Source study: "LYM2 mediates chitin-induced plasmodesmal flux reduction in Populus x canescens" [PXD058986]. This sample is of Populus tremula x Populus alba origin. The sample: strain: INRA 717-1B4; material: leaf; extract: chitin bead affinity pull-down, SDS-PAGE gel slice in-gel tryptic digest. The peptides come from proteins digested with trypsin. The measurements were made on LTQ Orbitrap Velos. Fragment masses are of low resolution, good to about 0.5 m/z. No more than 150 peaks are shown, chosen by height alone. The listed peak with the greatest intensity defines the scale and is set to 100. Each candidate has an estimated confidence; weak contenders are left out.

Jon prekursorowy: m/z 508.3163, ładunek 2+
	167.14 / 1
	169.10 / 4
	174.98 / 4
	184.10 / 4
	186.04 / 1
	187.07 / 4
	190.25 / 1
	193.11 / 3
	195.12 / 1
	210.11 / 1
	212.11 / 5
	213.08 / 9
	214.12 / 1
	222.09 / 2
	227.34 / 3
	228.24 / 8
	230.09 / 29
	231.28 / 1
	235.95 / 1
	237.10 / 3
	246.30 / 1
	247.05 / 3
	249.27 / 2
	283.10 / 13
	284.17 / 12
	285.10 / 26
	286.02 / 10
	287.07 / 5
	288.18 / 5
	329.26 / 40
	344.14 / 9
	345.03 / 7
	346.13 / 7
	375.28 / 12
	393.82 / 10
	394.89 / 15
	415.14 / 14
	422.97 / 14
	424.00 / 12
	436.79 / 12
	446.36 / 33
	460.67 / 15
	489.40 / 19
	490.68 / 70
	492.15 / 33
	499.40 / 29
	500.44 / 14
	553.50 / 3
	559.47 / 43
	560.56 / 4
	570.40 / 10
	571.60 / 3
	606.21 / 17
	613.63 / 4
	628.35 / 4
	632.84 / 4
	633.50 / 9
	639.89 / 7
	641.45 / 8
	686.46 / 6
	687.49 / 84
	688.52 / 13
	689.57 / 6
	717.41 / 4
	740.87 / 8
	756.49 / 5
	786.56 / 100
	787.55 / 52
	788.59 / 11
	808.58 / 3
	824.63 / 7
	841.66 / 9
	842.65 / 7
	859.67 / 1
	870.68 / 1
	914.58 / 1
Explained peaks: {"375.28": "y3 +TVR", "446.36": "y4 +A", "559.47": "y5 +I", "687.49": "y6 +Q", "786.56": "y7 +V", "393.82": "y7^2", "230.09": "b2 +TK", "329.26": "b3 +V", "570.40": "b5 +QI", "641.45": "b6 +A", "841.66": "b8 +TV", "212.11": "b2-H2O", "213.08": "b2-NH3", "553.50": "b5-NH3", "824.63": "b8-NH3", "499.40": "precursor-H2O^2", "560.56": "y5 iso1", "688.52": "y6 iso1", "787.55": "y7 iso1", "842.65": "b8 iso1"}
Top hit: TKVQIATVR
Estimated probability: 50%
Alternatives: TKVQLATVR (confidence 50%)
Observed mass: 1014.618 Da